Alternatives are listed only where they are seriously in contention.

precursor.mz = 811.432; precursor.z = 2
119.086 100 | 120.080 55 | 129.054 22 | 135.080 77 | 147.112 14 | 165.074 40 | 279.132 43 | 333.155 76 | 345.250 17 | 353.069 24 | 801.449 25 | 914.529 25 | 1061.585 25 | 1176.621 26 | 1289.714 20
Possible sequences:
* FGQLDFIDNNIVVK (99%)
Modified residues: none
Monoisotopic mass: 1620.8512 Da
Explained intensity: 48%
Bond coverage: 7 of 13
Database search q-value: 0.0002
From protein: COMPASS component SPP1 (SPP1, Q03012)
Measured neutral mass: 1620.849 Da
Order not shown by the fragments: F1-Q3, D8-I11
Assignments: 147.112: y1 +K, 345.250: y3 +VV, 801.449: y7, 914.529: y8 +I, 1061.585: y9 +F, 1176.621: y10 +D, 1289.714: y11 +L, 333.155: b3 +FGQ, 120.080: imm. F

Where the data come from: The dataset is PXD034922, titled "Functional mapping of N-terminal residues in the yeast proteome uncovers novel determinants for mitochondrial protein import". The sample derives from Saccharomyces cerevisiae. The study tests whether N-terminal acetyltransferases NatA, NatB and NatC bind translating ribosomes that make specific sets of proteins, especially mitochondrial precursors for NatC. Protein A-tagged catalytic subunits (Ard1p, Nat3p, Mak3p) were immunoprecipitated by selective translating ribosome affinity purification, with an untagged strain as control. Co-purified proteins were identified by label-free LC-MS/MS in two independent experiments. Recorded for this sample: strain: BY4741; material: cells; genotype: MAK3-protein A tagged; treatment: bait Mak3p (NatC); extract: IgG affinity purification of translating ribosomes (sel-TRAP). Proteolysis: trypsin. MS instrument: Q Exactive | fragmentation: HCD.